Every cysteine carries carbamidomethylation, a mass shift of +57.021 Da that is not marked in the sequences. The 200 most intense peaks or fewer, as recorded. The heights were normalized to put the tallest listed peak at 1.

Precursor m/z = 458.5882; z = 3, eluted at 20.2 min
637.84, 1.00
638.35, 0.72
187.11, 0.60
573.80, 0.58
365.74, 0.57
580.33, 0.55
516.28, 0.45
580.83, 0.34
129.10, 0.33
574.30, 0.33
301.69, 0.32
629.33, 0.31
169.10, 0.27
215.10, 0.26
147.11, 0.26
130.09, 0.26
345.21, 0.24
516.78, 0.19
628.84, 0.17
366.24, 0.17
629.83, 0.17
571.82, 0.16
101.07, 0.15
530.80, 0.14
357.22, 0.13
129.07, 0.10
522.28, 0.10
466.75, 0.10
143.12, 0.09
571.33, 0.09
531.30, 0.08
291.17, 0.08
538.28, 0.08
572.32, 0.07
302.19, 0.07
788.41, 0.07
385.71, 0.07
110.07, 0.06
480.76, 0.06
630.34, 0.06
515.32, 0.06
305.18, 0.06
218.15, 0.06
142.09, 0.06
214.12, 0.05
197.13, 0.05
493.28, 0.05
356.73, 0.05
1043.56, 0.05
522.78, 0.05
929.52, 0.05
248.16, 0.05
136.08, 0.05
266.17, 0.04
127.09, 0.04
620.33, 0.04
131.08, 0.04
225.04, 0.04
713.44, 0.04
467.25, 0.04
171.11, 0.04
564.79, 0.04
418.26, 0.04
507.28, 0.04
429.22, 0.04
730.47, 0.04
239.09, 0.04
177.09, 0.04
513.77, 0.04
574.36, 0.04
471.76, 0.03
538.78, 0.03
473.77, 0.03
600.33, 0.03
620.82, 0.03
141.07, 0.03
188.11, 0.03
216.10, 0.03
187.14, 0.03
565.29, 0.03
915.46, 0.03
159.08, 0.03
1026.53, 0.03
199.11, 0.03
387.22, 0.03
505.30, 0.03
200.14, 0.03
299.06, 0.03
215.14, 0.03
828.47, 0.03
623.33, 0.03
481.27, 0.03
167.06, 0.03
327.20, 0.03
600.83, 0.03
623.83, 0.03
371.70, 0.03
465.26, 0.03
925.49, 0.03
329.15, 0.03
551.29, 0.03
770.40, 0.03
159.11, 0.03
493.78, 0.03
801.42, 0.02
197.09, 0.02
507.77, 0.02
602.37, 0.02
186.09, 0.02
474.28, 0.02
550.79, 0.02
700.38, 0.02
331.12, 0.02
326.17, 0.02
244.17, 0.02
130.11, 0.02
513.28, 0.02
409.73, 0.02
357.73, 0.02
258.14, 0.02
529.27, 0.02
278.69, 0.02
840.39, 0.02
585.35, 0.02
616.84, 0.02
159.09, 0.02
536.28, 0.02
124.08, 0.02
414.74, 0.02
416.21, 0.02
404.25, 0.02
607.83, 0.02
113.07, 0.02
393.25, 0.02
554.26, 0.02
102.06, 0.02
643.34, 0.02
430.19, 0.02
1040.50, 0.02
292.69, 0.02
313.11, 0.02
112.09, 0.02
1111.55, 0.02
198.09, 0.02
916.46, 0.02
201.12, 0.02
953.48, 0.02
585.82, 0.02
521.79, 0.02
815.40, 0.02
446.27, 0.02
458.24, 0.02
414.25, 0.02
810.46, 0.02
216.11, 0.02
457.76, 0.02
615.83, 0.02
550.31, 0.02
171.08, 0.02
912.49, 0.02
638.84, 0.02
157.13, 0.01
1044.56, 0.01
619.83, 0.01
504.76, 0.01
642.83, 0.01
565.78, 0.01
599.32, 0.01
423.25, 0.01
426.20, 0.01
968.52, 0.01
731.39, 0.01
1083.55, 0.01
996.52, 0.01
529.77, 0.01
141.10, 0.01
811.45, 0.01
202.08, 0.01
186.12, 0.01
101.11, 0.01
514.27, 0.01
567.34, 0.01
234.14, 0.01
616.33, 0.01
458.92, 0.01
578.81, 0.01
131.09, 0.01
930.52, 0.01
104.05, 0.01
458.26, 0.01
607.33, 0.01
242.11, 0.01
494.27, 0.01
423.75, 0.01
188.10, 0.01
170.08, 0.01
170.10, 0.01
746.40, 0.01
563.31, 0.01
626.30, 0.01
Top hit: VDVNTDRRISAK, probability 99%
Elemental formula: C56H100N20O20
Calculated monoisotopic mass: 1372.7423 Da
Precursor mass error: +0.4 ppm
Share of listed intensity explained: 56%
Bonds covered: 11 of 11
Stretches of unproven order: none
Fragment ions: {"147.11": "y1", "218.15": "y2", "305.18": "y3", "418.26": "y4", "574.36": "y5", "730.47": "y6", "365.74": "y6++", "423.25": "y7++", "473.77": "y8++", "530.80": "y9++", "580.33": "y10++", "387.22": "y10+++", "637.84": "y11++", "215.10": "b2", "578.81": "b10++", "129.10": "y1-H2O", "130.09": "y1-NH3", "200.14": "y2-H2O", "201.12": "y2-NH3", "713.44": "y6-NH3", "356.73": "y6-H2O++", "357.22": "y6-NH3++", "828.47": "y7-NH3", "414.25": "y7-H2O++", "414.74": "y7-NH3++", "929.52": "y8-NH3", "465.26": "y8-NH3++", "1043.56": "y9-NH3", "521.79": "y9-H2O++", "522.28": "y9-NH3++", "571.33": "y10-H2O++", "571.82": "y10-NH3++", "628.84": "y11-H2O++", "629.33": "y11-NH3++", "197.09": "b2-H2O", "187.11": "a2", "131.08": "int SA-CO", "141.07": "int SA-H2O", "159.08": "int SA", "186.12": "int VN-CO", "188.10": "int NT-CO", "198.09": "int NT-H2O", "214.12": "int VN", "216.10": "int NT", "313.11": "int NTD-H2O", "329.15": "int DVN", "331.12": "int NTD", "430.19": "int DVNT", "101.11": "K immonium", "112.09": "R-NH3 immonium", "130.11": "y1-H2O isotope", "131.09": "y1-NH3 isotope", "188.11": "a2 isotope", "216.11": "b2 isotope", "357.73": "y6-NH3++ isotope", "366.24": "y6++ isotope", "423.75": "y7++ isotope", "474.28": "y8++ isotope", "522.78": "y9-NH3++ isotope", "531.30": "y9++ isotope", "572.32": "y10-NH3++ isotope", "580.83": "y10++ isotope", "629.83": "y11-NH3++ isotope", "638.35": "y11++ isotope", "638.84": "y11++ 2nd isotope", "930.52": "y8-NH3 isotope", "1044.56": "y9-NH3 isotope"}

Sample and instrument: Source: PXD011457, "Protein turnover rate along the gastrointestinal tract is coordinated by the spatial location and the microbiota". The sample was sourced from Mus musculus. Experimental condition: fraction: SAX fraction pH 11. The proteins were cleaved with trypsin. Peptide fragmentation: HCD.